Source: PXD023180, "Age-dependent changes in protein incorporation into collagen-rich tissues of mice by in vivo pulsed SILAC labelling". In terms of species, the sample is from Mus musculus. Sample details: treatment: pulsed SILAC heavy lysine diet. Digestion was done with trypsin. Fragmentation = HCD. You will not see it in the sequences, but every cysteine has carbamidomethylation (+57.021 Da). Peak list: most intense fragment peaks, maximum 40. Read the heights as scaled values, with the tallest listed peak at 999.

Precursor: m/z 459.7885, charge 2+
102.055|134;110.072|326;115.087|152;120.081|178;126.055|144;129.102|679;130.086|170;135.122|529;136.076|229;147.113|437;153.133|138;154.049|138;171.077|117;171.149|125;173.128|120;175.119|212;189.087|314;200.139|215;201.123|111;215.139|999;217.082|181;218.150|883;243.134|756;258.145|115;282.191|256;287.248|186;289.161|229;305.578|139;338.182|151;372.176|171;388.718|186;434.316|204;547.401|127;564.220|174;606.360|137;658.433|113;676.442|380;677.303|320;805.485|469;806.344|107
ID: IEEIFK[+6.0201]K[+6.0201] - 99%
Modified residues: a heavy SILAC label on K6 and a heavy SILAC label on K7
Elemental formula: C31[13C]12H71N9O12
Precursor mass error: -0.0 ppm
From protein: Creatine kinase M-type (Ckm, P07310)
Location: 260-266
Organism: Mus musculus
Observed mass: 917.562 Da
Stretches of unproven order: none
Matched peaks:
102.055	E immonium
120.081	F immonium
135.122	y1-H2O
153.133	y1
215.139	a2
243.134	b2
287.248	y2
372.176	b3
434.316	y3
547.401	y4
658.433	y5-H2O
676.442	y5
805.485	y6